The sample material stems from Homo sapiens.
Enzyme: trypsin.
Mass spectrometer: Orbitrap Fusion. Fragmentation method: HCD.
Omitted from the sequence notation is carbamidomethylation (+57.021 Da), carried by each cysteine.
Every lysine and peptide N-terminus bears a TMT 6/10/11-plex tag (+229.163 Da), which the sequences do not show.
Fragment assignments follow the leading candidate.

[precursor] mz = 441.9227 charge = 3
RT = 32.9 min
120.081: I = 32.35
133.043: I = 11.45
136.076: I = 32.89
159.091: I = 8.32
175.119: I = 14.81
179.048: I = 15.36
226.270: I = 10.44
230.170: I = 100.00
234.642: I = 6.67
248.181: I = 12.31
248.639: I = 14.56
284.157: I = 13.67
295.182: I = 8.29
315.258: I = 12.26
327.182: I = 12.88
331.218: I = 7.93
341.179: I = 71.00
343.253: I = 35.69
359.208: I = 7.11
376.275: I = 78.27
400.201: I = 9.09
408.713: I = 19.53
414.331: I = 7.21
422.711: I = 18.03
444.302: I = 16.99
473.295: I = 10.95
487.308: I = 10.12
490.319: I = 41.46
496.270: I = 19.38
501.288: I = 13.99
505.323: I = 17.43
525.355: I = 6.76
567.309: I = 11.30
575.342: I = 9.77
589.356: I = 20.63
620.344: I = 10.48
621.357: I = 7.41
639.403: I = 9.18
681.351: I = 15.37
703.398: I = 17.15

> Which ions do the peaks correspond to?
376.275 = y(1) +K; 490.319 = y(2) +N; 621.357 = y(3) +M; 343.253 = b(1) +I; 589.356 = b(3) +VM[Oxidation]; 703.398 = b(4) +N; 473.295 = y(2)-NH3; 525.355 = b(3)-CH4SO; 639.403 = b(4)-CH4SO; 315.258 = a(1); 414.331 = a(2); 230.170 = intact tag

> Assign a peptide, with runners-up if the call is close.
* IVM[Oxidation]NMNK (99%)

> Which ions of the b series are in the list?
b1, b3 and b4.

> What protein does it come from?
Very-long-chain 3-oxoacyl-CoA reductase (HSD17B12, Q53GQ0), residues 293 to 299.

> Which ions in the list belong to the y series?
y1, y2 and y3.